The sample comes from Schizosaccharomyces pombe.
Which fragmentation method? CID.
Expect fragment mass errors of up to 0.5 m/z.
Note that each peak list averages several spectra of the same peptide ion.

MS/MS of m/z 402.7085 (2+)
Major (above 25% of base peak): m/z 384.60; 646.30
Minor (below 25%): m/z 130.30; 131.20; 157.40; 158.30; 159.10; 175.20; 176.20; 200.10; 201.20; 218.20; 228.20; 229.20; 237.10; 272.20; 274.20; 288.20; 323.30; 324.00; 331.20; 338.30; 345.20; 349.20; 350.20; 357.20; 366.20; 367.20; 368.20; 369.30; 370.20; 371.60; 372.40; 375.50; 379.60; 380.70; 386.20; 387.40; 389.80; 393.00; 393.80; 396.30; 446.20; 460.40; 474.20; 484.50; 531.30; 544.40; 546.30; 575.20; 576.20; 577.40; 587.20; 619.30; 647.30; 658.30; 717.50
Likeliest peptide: SADAELAK, probability 0.99
Calculated monoisotopic mass: 803.4025 Da; Share of listed intensity explained: 51%; Taxon: Schizosaccharomyces pombe; Stretches of unproven order: S1-A2, L6-K8
Explained peaks: {"y(3)": 331.20, "y(4)": 460.40, "y(5)": 531.30, "y(6)": 646.30, "b(2)": 159.10, "b(3)": 274.20, "b(5)": 474.20, "y(2)-NH3": 201.20, "a(2)": 131.20, "precursor-H2O^2": 393.80, "y(6) iso1": 647.30}